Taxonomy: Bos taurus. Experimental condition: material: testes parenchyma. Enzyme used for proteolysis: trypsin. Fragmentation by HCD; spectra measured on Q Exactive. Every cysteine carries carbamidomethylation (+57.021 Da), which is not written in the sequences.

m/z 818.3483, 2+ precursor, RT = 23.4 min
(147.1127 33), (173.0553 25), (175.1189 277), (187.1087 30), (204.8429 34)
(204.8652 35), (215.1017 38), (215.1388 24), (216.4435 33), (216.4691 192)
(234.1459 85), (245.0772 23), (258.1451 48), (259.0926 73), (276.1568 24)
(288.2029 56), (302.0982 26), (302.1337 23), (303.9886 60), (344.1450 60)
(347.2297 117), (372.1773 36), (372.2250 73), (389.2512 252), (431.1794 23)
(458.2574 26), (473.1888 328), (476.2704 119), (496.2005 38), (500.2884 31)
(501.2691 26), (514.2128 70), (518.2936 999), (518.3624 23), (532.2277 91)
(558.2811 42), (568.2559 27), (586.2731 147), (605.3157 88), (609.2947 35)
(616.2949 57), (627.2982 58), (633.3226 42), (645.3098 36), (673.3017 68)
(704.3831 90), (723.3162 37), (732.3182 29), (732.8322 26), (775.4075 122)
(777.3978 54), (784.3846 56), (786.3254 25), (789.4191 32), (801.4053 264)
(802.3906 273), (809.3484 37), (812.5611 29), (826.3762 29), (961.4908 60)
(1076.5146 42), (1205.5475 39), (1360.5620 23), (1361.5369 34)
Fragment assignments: 147.1127 [y1]; 173.0553 [b2]; 258.1451 [y2-H2O]; 276.1568 [y2]; 302.0982 [b3]; 723.3162 [y12-H2O^2+]; 732.3182 [y12^2+]; 775.4075 [y6]; 809.3484 [precursor-H2O^2+]; 961.4908 [y8]; 1076.5146 [y9]; 1205.5475 [y10]; 1360.5620 [b12]
Peptide: GDEEEDGEEKLEEK
Probability: 90%
Modifications: none; Precursor error: +1.5 ppm; Matched intensity: 10%; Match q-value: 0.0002; Species: Bos taurus